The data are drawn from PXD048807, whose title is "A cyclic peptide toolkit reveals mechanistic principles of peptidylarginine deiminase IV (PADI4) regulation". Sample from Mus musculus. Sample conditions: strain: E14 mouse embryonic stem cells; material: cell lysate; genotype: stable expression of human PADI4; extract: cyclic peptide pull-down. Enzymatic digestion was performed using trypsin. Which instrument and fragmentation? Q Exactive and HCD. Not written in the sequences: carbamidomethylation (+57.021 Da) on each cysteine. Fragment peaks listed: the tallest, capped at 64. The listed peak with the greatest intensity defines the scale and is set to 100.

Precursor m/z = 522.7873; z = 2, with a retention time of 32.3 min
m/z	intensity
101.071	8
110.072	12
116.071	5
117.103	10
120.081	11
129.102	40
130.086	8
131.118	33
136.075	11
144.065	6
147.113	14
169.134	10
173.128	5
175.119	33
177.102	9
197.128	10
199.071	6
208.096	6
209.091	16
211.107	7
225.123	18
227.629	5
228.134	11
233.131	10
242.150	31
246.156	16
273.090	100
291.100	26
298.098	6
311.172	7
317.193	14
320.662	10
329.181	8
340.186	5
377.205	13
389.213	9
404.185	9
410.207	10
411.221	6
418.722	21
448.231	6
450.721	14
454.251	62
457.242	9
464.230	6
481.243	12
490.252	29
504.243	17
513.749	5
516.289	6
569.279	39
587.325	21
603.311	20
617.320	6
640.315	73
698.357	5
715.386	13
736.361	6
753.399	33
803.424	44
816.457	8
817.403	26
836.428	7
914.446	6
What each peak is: 147.113 -> y1; 389.213 -> y3; 504.243 -> y4; 603.311 -> y5; 803.424 -> y7; 242.150 -> b2; 329.181 -> b3; 129.102 -> y1-H2O; 130.086 -> y1-NH3; 914.446 -> y8-NH3; 457.242 -> y8-H2O++; 225.123 -> b2-NH3; 311.172 -> b3-H2O; 101.071 -> Q immonium
ID: LQSIVDNQK, probability 99%
Mods: none
Elemental formula: C44H77N13O16
Monoisotopic mass: 1043.5611 Da
Precursor mass error: -1.0 ppm
Matched intensity: 22%
Cleavages seen: 6 of 8
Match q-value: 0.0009
From protein: Kinetochore protein NDC80 homolog (Ndc80, Q9D0F1)
Protein's organism: Mus musculus
Neutral mass: 1043.560 Da
Residues whose order the peaks leave open: L1-Q2, N7-Q8